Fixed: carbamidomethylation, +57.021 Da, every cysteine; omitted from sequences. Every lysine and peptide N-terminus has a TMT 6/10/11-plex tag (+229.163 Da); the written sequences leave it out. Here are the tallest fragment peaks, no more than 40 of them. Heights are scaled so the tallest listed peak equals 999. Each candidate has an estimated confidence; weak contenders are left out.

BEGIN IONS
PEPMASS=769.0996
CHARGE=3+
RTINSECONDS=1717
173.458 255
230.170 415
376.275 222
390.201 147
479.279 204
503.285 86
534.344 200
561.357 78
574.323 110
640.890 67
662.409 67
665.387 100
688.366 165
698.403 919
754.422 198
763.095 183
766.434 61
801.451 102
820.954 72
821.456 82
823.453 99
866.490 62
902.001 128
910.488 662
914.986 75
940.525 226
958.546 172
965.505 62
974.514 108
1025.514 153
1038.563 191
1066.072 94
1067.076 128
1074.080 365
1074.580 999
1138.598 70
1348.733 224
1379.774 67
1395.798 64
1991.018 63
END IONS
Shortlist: {"CLANLRPLLDSGTMGTK": 0.99}
Modified residues: only the fixed ones
Elemental formula: C93[13C]8H175N25[15N]2O29S2
Monoisotopic mass: 2304.2700 Da
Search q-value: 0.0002
Protein match: Ubiquitin-like modifier-activating enzyme 6 (UBA6, A0AVT1)
Organism: Homo sapiens
Order taken from the database: P7-L8
Peak identities:
whole tag 230.170
y1 376.275
b1 390.201
b6²⁺ 479.279
b2 503.285
y3 534.344
b3 574.323
b9²⁺ 640.890
y4 665.387
b4 688.366
b10²⁺ 698.403
precursor-H2O³⁺ 763.095
y5 766.434
b5 801.451
b13²⁺ 820.954
b13²⁺ isotope 821.456
y6 823.453
y14²⁺ 866.490
y15²⁺ 902.001
y7 910.488
b15²⁺ 914.986
b6-NH3 940.525
y16²⁺ 958.546
b16²⁺ 965.505
y8 1025.514
y9 1138.598
y11 1348.733
b10 1395.798

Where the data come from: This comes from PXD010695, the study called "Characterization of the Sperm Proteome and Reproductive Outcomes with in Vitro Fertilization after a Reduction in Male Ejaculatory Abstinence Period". Origin (species): Homo sapiens. Experimental condition: material: sperm from semen; clinical group: normal. Protease: trypsin. MS/MS on Orbitrap Fusion, fragmentation by HCD.